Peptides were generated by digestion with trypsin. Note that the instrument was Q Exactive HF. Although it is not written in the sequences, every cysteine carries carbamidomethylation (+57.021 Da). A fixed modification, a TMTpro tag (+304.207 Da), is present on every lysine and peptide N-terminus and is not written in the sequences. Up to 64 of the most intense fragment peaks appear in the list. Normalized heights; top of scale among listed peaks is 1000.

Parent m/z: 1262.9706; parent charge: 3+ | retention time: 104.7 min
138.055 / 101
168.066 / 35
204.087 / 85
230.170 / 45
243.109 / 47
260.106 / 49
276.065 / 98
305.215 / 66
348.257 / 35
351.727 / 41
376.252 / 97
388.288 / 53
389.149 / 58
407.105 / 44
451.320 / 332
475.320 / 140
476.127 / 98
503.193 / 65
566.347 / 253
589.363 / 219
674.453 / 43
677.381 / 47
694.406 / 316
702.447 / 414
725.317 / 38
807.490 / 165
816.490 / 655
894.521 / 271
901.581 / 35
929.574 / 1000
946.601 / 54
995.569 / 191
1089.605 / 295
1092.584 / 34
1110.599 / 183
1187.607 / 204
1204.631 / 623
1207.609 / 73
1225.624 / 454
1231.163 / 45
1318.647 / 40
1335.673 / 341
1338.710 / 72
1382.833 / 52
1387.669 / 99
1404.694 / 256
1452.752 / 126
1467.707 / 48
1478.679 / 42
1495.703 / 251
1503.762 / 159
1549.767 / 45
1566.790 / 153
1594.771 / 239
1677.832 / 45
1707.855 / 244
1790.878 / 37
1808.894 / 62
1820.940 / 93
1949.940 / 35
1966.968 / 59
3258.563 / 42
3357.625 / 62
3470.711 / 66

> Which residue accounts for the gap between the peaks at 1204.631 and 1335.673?
A gap of 131.042 fits methionine (M), residue mass 131.040.

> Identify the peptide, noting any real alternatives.
AVNINLCDMCVILSANQNNIDDTSLQDK (0.99)

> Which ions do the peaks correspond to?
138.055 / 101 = none
168.066 / 35 = none
204.087 / 85 = none
230.170 / 45 = none
243.109 / 47 = internal-NQ
260.106 / 49 = internal-CV
276.065 / 98 = internal-CD
305.215 / 66 = tag ion
348.257 / 35 = a(1)+
351.727 / 41 = none
376.252 / 97 = b(1)+
388.288 / 53 = none
389.149 / 58 = internal-LCD
407.105 / 44 = internal-CDM
451.320 / 332 = y(1)+
475.320 / 140 = b(2)+
476.127 / 98 = none
503.193 / 65 = internal-NLCD
566.347 / 253 = y(2)+
589.363 / 219 = b(3)+
674.453 / 43 = a(4)+
677.381 / 47 = y(3)-NH3+
694.406 / 316 = y(3)+
702.447 / 414 = b(4)+
725.317 / 38 = none
807.490 / 165 = y(4)+
816.490 / 655 = b(5)+
894.521 / 271 = y(5)+
901.581 / 35 = a(6)+
929.574 / 1000 = b(6)+
946.601 / 54 = none
995.569 / 191 = y(6)+
1089.605 / 295 = b(7)+
1092.584 / 34 = y(7)-H2O+
1110.599 / 183 = y(7)+
1187.607 / 204 = b(8)-NH3+
1204.631 / 623 = b(8)+
1207.609 / 73 = y(8)-H2O+
1225.624 / 454 = y(8)+
1231.163 / 45 = none
1318.647 / 40 = b(9)-NH3+
1335.673 / 341 = b(9)+
1338.710 / 72 = y(9)+
1382.833 / 52 = none
1387.669 / 99 = none
1404.694 / 256 = none
1452.752 / 126 = y(10)+
1467.707 / 48 = a(10)+
1478.679 / 42 = b(10)-NH3+
1495.703 / 251 = b(10)+
1503.762 / 159 = none
1549.767 / 45 = y(11)-NH3+
1566.790 / 153 = y(11)+
1594.771 / 239 = b(11)+
1677.832 / 45 = y(12)-NH3+
1707.855 / 244 = b(12)+
1790.878 / 37 = y(13)-H2O+
1808.894 / 62 = y(13)+
1820.940 / 93 = b(13)+
1949.940 / 35 = y(15)-NH3+
1966.968 / 59 = y(15)+
3258.563 / 42 = none
3357.625 / 62 = none
3470.711 / 66 = none

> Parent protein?
Calcium-activated potassium channel subunit alpha-1 (Kcnma1, Q62976), residues 861 to 888.

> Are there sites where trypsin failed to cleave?
No missed cleavages.

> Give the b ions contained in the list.
b1, b2, b3, b4, b5, b6, b7, b8, b9, b10, b11, b12 and b13.

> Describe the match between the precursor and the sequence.
Taking 1262.9701 as the calculated m/z, the error equals +0.4 ppm.